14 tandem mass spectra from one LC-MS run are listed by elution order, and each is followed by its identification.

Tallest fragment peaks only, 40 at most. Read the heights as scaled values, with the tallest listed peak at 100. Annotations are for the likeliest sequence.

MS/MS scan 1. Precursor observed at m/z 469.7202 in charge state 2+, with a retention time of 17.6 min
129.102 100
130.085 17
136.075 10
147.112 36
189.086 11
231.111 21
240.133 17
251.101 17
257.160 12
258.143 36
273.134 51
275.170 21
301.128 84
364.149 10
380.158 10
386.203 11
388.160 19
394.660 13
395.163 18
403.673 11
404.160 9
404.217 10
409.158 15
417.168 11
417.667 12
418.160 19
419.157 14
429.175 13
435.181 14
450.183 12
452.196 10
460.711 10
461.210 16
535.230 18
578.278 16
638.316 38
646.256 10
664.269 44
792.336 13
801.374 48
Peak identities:
- y1-H2O, 129.102
- b2, 301.128
- a2, 273.134
- y6, 801.374
- b5, 664.269
- y5, 638.316
- y2-NH3, 258.143
- y1, 147.112
- y2, 275.170
- b3, 388.160
- b4, 535.230
- y1-NH3, 130.085
- internal-YS, 251.101
- parent-NH3²⁺, 461.210
- y2-H2O, 257.160
- y3-H2O, 386.203
- internal-SFE, 364.149
- immonium Y, 136.075
- parent-H2O²⁺, 460.711
- b5-H2O, 646.256
Matches:
  HYSFEQK (prob. 99%)
Mods: none | Molecular formula: C43H59N11O13 | Error: -3.8 ppm | Neutral mass: 937.426 Da

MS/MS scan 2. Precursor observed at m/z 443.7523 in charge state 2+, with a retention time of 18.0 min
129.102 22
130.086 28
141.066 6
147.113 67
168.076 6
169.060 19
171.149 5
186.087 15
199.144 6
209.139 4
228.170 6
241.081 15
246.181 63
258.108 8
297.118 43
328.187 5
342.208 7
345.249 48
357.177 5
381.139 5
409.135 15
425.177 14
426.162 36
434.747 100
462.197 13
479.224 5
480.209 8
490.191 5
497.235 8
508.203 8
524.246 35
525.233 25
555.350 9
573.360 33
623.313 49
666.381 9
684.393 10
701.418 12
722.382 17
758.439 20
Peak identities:
- parent-H2O²⁺, 434.747
- y1, 147.113
- y2, 246.181
- b6-H2O, 623.313
- y3, 345.249
- b3-NH3, 297.118
- b4-NH3, 426.162
- b5-H2O, 524.246
- y5, 573.360
- y1-NH3, 130.086
- b5-NH3, 525.233
- y1-H2O, 129.102
- y7, 758.439
- b2-NH3, 169.060
- b7-H2O, 722.382
- b2, 186.087
- b4-H2O, 425.177
- y6, 701.418
- y6-NH3, 684.393
- y5-H2O, 555.350
- internal-QE, 258.108
- y6-H2O²⁺, 342.208
- y2-H2O, 228.170
- b2-H2O, 168.076
- internal-VV, 199.144
- internal-EVV, 328.187
- internal-VV-CO, 171.149
- internal-QEV, 357.177
Matches:
  QGQEVVVK (prob. 99%)
Mods: none | Molecular formula: C38H67N11O13 | Error: -2.2 ppm | Neutral mass: 885.490 Da

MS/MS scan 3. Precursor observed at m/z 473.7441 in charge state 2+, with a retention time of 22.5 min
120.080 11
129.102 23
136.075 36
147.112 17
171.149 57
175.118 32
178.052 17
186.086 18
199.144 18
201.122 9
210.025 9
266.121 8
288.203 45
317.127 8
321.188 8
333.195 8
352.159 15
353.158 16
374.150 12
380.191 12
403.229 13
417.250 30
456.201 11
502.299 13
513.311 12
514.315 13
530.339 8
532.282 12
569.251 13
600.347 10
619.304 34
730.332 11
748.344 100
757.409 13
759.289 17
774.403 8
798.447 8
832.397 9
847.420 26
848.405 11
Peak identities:
- y6, 748.344
- a2, 171.149
- y2, 288.203
- y5, 619.304
- y1, 175.118
- y3, 417.250
- y7, 847.420
- b2, 199.144
- y4, 532.282
- y6-H2O, 730.332
Matches:
  VVESDELR (prob. 99%)
Mods: none | Molecular formula: C39H67N11O16 | Error: -3.2 ppm | Neutral mass: 945.474 Da

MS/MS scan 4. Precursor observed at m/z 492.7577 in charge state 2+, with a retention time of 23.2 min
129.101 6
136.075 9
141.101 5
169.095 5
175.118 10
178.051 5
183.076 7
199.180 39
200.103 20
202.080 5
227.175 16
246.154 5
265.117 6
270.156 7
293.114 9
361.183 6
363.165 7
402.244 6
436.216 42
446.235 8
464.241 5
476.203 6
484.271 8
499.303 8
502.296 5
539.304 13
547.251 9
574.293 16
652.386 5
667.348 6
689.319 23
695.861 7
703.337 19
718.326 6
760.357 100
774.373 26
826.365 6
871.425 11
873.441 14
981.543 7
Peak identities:
- y9²⁺, 436.216
- y8, 774.373
- y7, 703.337
- y9, 871.425
- y1, 175.118
- y5, 547.251
- y3, 361.183
Matches:
  IPAGVADGER (prob. 99%)
Mods: none | Molecular formula: C41H69N13O15 | Error: -2.8 ppm | Neutral mass: 983.501 Da
Further peaks fit a co-eluting peptide: SGGASHSELIHNLR, charge 3, m/z 493.25; its peaks: b3 202.080, y3 402.244, y4 539.304, y5 652.386, b9 826.365, y8 981.543

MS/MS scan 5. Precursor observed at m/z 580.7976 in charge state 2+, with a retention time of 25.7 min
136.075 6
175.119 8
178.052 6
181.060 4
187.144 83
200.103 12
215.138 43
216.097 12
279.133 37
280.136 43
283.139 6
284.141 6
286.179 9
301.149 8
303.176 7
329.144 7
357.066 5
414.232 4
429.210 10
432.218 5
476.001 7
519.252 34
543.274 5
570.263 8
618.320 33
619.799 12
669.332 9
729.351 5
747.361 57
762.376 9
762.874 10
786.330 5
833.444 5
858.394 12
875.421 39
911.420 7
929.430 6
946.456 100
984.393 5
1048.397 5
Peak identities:
- y8, 946.456
- a2, 187.144
- y6, 747.361
- b2, 215.138
- y7, 875.421
- y4, 519.252
- y5, 618.320
- y7-NH3, 858.394
- internal-AQ, 200.103
- y7-H2O²⁺, 429.210
- b3, 286.179
- y5-NH3²⁺, 301.149
- y1, 175.119
- y2, 303.176
- internal-AQE, 329.144
- y8-NH3, 929.430
- y6-H2O, 729.351
- y3, 432.218
- b5, 543.274
- b4, 414.232
Matches:
  TLAQEVSEQR (prob. 99%)
Mods: none | Molecular formula: C47H81N15O19 | Error: -2.3 ppm | Neutral mass: 1159.581 Da

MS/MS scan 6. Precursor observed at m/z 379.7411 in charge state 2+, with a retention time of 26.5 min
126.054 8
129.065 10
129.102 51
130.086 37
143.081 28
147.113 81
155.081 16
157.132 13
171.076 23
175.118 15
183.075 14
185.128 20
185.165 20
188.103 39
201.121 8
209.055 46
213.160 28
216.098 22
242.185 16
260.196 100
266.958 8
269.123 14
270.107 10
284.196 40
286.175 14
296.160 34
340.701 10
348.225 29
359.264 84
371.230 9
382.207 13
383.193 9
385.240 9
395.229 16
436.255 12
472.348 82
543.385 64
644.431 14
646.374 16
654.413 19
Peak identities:
- y2, 260.196
- y3, 359.264
- y4, 472.348
- y1, 147.113
- y5, 543.385
- y1-H2O, 129.102
- internal-AIV, 284.196
- a2, 188.103
- y1-NH3, 130.086
- internal-IV, 213.160
- b2, 216.098
- internal-AI, 185.128
- internal-IV-CO, 185.165
- y2-H2O, 242.185
- b3-H2O, 269.123
- internal-TAI, 286.175
- y6, 644.431
- internal-AI-CO, 157.132
- b4-H2O, 382.207
- b3-NH3, 270.107
- b4-NH3, 383.193
- parent-NH3²⁺, 371.230
Matches:
  NTAIVLK (prob. 99%)
Mods: none | Molecular formula: C34H63N9O10 | Error: -2.8 ppm | Neutral mass: 757.468 Da

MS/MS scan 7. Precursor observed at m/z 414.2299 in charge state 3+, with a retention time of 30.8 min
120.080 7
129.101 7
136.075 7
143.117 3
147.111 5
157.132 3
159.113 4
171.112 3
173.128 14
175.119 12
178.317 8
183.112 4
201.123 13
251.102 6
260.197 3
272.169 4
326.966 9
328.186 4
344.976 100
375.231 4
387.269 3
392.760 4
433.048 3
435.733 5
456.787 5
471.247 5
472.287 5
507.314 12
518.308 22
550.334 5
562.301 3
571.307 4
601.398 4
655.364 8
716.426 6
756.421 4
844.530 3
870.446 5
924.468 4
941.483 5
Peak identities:
- y4, 518.308
- y1, 175.119
- y5, 655.364
- immonium F, 120.080
- y8²⁺, 471.247
- y7²⁺, 435.733
- y7, 870.446
- y8, 941.483
- a2, 159.113
- y5²⁺, 328.186
- y8-NH3, 924.468
- y6, 756.421
- y10²⁺, 571.307
- y10-H2O²⁺, 562.301
Matches:
  VSLANTHPFVR (prob. 99%)
Mods: none | Molecular formula: C56H89N17O15 | Error: -3.6 ppm | Neutral mass: 1239.668 Da

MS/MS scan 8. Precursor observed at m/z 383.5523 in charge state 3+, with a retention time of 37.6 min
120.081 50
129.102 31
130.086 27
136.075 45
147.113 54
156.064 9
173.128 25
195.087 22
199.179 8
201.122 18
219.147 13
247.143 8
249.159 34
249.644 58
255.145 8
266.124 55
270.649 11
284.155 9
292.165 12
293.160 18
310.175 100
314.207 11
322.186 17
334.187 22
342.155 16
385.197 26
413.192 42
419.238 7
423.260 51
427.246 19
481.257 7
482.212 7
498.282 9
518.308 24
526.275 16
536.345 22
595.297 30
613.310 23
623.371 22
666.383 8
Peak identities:
- y2, 310.175
- b3, 266.124
- y1, 147.113
- y3, 423.260
- immonium F, 120.081
- immonium Y, 136.075
- b4, 413.192
- y1-H2O, 129.102
- b6-H2O, 595.297
- y1-NH3, 130.086
- a4, 385.197
- internal-IS-CO, 173.128
- b6, 613.310
- internal-GH, 195.087
- y4, 536.345
- y5, 623.371
- internal-IS, 201.122
- b5, 526.275
- internal-GHF, 342.155
- y2-H2O, 292.165
- internal-ISL, 314.207
- a5, 498.282
Matches:
  AGHFISLLYK (prob. 99%)
Mods: none | Molecular formula: C56H85N13O13 | Error: -3.4 ppm | Neutral mass: 1147.635 Da

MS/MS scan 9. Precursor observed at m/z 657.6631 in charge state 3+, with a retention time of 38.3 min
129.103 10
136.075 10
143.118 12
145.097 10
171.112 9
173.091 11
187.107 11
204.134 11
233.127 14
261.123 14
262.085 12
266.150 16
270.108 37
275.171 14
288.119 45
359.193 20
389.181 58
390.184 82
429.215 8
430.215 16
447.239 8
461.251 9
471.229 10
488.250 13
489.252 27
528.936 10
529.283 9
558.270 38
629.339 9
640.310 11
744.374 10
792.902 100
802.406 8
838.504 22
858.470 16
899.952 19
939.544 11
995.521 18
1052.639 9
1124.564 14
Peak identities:
- y16²⁺, 792.902
- b3, 288.119
- b3-H2O, 270.108
- y18²⁺, 899.952
- y11, 995.521
- y10, 858.470
- y12, 1124.564
- y3, 275.171
- internal-LG-CO, 143.118
- b2, 173.091
- y2, 204.134
- y2-NH3, 187.107
- y1-H2O, 129.103
- a2, 145.097
- immonium Y, 136.075
- y15²⁺, 744.374
- internal-LG, 171.112
Matches:
  ATDVPTYVEHGAADLGVAGK (prob. 90%)
Mods: none | Molecular formula: C86H135N23O30 | Error: -3.6 ppm | Neutral mass: 1969.967 Da

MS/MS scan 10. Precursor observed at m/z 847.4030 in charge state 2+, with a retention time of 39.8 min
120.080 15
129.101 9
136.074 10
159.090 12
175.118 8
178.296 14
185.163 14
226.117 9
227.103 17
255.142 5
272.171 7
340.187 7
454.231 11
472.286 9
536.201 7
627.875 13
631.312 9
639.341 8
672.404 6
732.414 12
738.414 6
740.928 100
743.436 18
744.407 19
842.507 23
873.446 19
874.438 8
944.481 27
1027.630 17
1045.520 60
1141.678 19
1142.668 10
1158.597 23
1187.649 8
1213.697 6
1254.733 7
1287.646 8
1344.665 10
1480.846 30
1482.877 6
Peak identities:
- y9, 1045.520
- y8, 944.481
- y10, 1158.597
- y7, 873.446
- y6, 744.407
- immonium F, 120.080
- y12, 1344.665
- y5, 631.312
- y11, 1287.646
- y1, 175.118
- b5, 536.201
Matches:
  FSDGEITAEINENVR (prob. 99%)
Mods: none | Molecular formula: C71H112N20O28 | Error: -2.4 ppm | Neutral mass: 1692.791 Da

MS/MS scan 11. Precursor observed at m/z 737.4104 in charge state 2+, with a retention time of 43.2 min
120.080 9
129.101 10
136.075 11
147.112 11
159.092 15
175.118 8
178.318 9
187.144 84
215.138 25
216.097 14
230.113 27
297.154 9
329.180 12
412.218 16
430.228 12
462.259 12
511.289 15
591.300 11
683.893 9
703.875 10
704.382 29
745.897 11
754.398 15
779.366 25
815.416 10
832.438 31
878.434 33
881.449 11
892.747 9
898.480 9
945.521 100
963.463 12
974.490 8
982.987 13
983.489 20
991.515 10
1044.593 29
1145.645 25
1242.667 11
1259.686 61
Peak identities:
- y8, 945.521
- a2, 187.144
- y11, 1259.686
- y7, 832.438
- y6, 704.382
- y9, 1044.593
- b2, 215.138
- y10, 1145.645
- b4-H2O, 412.218
- b5-H2O, 511.289
- internal-NT, 216.097
- b4, 430.228
- b3, 329.180
- y4, 462.259
- y11-NH3, 1242.667
- y1, 147.112
- y5, 591.300
- y7-NH3, 815.416
- y1-H2O, 129.101
Matches:
  TINTVLQLESEVK (prob. 90%)
  TLNTVLQLESEVK (prob. 5%)
Mods: none | Molecular formula: C64H112N16O23 | Error: -1.6 ppm | Neutral mass: 1472.806 Da

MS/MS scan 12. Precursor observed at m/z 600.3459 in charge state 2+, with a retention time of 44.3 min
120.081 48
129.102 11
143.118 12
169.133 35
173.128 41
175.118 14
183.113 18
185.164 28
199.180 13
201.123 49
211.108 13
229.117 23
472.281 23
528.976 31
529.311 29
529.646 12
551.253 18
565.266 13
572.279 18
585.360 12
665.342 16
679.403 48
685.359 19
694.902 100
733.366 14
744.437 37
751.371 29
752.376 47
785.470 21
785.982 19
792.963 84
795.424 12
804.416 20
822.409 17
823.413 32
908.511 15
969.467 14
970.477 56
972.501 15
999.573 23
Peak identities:
- b2, 201.123
- a2, 173.128
- y9, 999.573
- y4, 472.281
- b2-H2O, 183.113
- y5, 585.360
- y1-H2O, 129.102
Matches:
  TVDSLVLPDLK (prob. 90%)
Mods: none | Molecular formula: C54H94N12O18 | Error: -3.0 ppm | Neutral mass: 1198.677 Da

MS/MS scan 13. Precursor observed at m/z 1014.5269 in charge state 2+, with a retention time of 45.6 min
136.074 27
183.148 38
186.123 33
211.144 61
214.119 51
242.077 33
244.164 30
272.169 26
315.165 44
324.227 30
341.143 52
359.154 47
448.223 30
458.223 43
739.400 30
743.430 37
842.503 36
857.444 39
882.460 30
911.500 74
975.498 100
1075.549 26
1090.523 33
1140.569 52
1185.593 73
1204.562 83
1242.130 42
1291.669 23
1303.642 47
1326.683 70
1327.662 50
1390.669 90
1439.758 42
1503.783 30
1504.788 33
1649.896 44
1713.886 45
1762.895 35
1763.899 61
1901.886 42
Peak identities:
- y9, 975.498
- y13, 1390.669
- y11, 1204.562
- y9-CH4SO, 911.500
- y11-CH4SO, 1140.569
- b2, 214.119
- y12, 1303.642
- y16, 1713.886
- y16-CH4SO, 1649.896
- b3, 315.165
- y14-CH4SO, 1439.758
- y16²⁺, 857.444
- a2, 186.123
- y10, 1090.523
- y4, 448.223
- internal-PLL, 324.227
- y2, 244.164
Matches:
  NVTPLLSVNDPSLMVGM[Oxidation]PK (prob. 95%)
Mods: oxidation on M17 | Molecular formula: C88H150N22O28S2 | Error: -1.9 ppm | Neutral mass: 2027.039 Da

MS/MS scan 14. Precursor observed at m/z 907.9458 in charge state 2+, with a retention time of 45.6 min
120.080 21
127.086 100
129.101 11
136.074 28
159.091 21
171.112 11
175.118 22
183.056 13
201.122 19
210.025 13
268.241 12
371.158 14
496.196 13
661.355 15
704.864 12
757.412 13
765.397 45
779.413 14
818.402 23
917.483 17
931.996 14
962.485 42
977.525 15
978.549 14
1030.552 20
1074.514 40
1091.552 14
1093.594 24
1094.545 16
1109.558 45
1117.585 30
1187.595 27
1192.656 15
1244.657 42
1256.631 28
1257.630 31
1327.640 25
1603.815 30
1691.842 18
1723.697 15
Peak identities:
- y10, 1109.558
- y14²⁺, 765.397
- y9, 962.485
- y11 isotope, 1257.630
- y11, 1256.631
- y12, 1327.640
- y1, 175.118
- immonium F, 120.080
- y6, 661.355
- y10-H2O, 1091.552
- b2, 171.112
Matches:
  VADTTAFFSVDISQGTR (prob. 99%)
Mods: none | Molecular formula: C79H123N21O28 | Error: -4.2 ppm | Neutral mass: 1813.877 Da

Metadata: The digest was prepared with trypsin. How were the spectra acquired? On LTQ Orbitrap Elite, using HCD.